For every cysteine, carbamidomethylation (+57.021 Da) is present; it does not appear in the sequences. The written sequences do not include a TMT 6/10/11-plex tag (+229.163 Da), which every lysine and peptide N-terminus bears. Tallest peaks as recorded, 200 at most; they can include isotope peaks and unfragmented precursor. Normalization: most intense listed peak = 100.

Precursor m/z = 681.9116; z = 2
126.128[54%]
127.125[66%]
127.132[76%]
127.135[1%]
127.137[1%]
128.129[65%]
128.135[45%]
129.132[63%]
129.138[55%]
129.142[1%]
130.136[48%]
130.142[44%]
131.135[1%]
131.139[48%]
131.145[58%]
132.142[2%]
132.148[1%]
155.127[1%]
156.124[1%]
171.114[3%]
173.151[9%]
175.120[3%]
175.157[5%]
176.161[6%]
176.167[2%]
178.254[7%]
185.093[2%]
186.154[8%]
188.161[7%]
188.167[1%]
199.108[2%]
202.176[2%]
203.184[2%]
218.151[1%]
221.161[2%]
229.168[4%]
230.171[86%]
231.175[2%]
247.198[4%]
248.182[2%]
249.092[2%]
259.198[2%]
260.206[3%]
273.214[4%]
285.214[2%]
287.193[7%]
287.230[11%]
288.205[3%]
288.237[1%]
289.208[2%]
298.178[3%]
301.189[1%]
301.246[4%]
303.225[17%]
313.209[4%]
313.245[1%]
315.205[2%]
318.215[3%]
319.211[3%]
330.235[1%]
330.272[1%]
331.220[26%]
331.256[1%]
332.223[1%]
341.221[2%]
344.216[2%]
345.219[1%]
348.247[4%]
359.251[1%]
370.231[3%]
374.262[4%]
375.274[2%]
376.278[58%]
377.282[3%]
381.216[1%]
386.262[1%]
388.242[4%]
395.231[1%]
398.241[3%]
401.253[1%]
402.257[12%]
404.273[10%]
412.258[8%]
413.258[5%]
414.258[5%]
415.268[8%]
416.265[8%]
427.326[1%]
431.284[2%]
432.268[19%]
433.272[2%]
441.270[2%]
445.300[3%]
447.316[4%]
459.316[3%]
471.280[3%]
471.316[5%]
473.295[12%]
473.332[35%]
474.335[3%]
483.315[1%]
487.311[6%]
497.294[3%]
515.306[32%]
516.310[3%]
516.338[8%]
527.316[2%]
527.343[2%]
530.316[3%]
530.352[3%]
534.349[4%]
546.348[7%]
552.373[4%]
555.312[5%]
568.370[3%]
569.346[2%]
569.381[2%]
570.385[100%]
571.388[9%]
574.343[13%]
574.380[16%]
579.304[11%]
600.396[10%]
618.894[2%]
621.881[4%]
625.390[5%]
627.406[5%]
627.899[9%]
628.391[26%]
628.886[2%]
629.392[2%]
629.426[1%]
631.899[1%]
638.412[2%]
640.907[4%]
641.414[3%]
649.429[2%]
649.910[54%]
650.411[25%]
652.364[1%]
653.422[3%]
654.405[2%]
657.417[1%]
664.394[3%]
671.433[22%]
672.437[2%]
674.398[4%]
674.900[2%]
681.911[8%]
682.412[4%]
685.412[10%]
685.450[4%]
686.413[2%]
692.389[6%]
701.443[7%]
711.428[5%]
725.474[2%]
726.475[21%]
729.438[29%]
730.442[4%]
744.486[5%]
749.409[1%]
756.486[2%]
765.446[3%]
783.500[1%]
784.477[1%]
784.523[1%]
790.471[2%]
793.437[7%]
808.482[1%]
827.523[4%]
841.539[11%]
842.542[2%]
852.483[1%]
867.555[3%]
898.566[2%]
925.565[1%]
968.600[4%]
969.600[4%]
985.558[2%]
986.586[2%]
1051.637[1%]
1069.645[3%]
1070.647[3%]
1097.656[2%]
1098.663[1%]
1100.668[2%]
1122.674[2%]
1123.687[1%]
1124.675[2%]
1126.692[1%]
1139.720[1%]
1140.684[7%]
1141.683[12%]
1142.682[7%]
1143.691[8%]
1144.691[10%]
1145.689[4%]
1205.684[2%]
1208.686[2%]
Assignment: TTM[Oxidation]ITPPK, 99%
PTMs: oxidation on M3
Monoisotopic mass: 1361.7994 Da
Mass error: +6.8 ppm
Backbone bonds with an ion: 7 of 7
Protein: Iron-sulfur cluster binding protein (Dhaf_3260, B8G1M6)
Observed mass: 1361.809 Da
Specificity: one end was not made by the enzyme
Assignments:
126.128	reporter ion
127.125	reporter ion
127.132	reporter ion
127.135	reporter ion
127.137	reporter ion
128.129	reporter ion
128.135	reporter ion
129.132	reporter ion
129.138	reporter ion
129.142	reporter ion
130.136	reporter ion
130.142	reporter ion
131.135	reporter ion
131.139	reporter ion
131.145	reporter ion
132.142	reporter ion+i
132.148	reporter ion+i
230.171	whole tag
231.175	whole tag+i
303.225	a1
331.220	b1
332.223	b1+i
359.251	y1-NH3
376.278	y1
377.282	y1+i
404.273	a2
414.258	b2-H2O
432.268	b2
433.272	b2+i
473.332	y2
474.335	y2+i
515.306	b3-CH4SO
516.310	b3-CH4SO+i
552.373	y3-H2O
570.385	y3
571.388	y3+i
579.304	b3
628.391	b4-CH4SO
629.392	b4-CH4SO+i
649.910	parent-CH4SO^2
650.411	parent-CH4SO^2+i
653.422	y4-H2O
654.405	y4-NH3
664.394	a4
671.433	y4
672.437	y4+i
681.911	parent^2
682.412	parent^2+i
692.389	b4
729.438	b5-CH4SO
730.442	b5-CH4SO+i
765.446	a5
784.523	y5
793.437	b5
867.555	y6-CH4SO
968.600	y7-CH4SO
969.600	y7-CH4SO+i

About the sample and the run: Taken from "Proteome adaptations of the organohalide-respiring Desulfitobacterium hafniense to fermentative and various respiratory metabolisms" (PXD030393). Derived from Desulfitobacterium hafniense DCB-2. Sample details: strain: DCB-2; material: cells; extract: OFF-Gel peptide fraction; fraction: 12. Peptides were generated by digestion with trypsin. Spectra were recorded on Orbitrap Fusion Lumos using HCD fragmentation.